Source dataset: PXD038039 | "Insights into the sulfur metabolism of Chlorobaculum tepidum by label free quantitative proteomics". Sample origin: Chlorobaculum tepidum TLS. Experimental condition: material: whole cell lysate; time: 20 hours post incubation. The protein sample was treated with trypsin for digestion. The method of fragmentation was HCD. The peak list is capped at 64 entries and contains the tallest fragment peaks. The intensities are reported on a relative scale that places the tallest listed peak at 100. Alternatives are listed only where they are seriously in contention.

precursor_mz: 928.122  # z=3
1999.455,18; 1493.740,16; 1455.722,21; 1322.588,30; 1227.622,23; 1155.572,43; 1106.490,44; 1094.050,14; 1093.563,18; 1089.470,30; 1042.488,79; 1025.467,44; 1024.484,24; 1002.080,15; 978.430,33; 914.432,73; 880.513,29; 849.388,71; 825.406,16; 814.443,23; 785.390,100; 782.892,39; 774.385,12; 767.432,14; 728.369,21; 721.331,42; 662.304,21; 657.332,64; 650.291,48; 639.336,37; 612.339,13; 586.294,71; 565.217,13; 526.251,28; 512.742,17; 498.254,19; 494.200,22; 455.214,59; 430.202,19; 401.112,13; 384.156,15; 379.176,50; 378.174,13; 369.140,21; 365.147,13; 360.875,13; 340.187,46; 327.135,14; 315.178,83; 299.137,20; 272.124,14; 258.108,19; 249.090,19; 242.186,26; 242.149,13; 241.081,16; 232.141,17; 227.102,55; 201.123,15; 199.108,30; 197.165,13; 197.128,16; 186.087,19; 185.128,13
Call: KIPELDALTM(ox)SYNAIQEGAAGVDM(ox)GR
ID confidence: good
Elemental formula: C117H192N32O42S2
Share of listed intensity explained: 63%
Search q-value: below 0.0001
Protein's organism: Chlorobaculum tepidum
Labelled peaks:
232.141  y2
242.186  b2
258.108  internal EGA
272.124  internal GVD
315.178  y3-CH4SO
340.187  b6-NH3^2+
365.147  internal SYN
379.176  y3
430.202  y4-CH4SO
455.214  internal PELD
494.200  y4
526.251  internal PELDA
586.294  y6-CH4SO
639.336  internal PELDAL
650.291  y6
657.332  y7-CH4SO
721.331  y7
728.369  y8-CH4SO
767.432  b7
785.390  y9-CH4SO
849.388  y9
880.513  b8
914.432  y10-CH4SO
978.430  y10
1042.488  y11-CH4SO
1089.470  y11-NH3
1106.490  y11
1155.572  y12-CH4SO